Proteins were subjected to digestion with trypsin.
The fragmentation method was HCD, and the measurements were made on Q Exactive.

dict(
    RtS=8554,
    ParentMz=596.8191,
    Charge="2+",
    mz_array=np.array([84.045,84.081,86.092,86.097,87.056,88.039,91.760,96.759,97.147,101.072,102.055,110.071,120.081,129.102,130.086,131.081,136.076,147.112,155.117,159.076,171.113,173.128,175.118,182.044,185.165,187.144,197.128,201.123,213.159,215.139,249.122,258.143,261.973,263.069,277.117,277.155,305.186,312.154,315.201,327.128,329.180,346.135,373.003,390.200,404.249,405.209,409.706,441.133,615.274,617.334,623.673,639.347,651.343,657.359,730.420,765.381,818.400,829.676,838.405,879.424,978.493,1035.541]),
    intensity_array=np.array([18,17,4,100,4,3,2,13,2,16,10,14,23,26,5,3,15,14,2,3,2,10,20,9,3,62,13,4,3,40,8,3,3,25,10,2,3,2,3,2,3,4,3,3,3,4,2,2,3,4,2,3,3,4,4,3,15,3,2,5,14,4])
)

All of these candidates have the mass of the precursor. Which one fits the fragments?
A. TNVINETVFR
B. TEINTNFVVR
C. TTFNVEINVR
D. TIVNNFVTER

D.

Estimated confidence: firm
Ions assigned: [(84.045, "imm. E-H2O"), (86.097, "imm. L/I"), (87.056, "imm. N"), (102.055, "imm. E"), (120.081, "imm. F"), (173.128, "int VT-CO"), (175.118, "y1"), (185.165, "int IV-CO"), (187.144, "a2"), (197.128, "b2-H2O"), (201.123, "int VT"), (213.159, "int IV"), (215.139, "b2"), (405.209, "y3"), (651.343, "y5"), (765.381, "y6"), (879.424, "y7"), (978.493, "y8")]